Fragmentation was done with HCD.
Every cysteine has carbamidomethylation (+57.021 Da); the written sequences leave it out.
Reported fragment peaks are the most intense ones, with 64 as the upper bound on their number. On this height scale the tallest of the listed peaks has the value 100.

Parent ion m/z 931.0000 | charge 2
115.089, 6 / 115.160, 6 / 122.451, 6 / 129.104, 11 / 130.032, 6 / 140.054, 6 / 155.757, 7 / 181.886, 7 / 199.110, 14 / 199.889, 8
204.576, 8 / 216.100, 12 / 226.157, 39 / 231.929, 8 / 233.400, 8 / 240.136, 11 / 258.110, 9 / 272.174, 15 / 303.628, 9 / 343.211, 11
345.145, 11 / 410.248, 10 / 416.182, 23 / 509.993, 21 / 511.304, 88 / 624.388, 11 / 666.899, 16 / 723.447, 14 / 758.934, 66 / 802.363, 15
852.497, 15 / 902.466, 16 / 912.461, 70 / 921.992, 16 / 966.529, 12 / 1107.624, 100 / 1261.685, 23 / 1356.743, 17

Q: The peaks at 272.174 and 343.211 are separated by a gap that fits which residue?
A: A gap of 71.037 fits alanine (A), residue mass 71.037.

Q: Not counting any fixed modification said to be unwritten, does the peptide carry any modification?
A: Modifications to report: none.

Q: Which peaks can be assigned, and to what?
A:
216.100	b2
226.157	int. PK
240.136	int. PAA
258.110	int. QE
272.174	y2
343.211	y3
345.145	b3
511.304	y5
624.388	y6
666.899	y13++
723.447	y7
758.934	y15++
852.497	y8
921.992	p-H2O++
1107.624	y11

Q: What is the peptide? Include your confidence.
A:
#1 SQEPSPKPGTEVIPAAPR 99%

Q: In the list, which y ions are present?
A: y2, y3, y5, y6, y7, y8, y11, y13 and y15.

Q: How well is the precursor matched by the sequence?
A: Error in ppm: +6.1 (calculated m/z 930.9943).

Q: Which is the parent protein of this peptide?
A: FLYWCH family member 2 (FLYWCH2, Q96CP2), residues 17 to 34.

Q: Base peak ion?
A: At m/z 1107.624: y11, corresponding to the last 11 residues (PGTEVIPAAPR), charge 1+.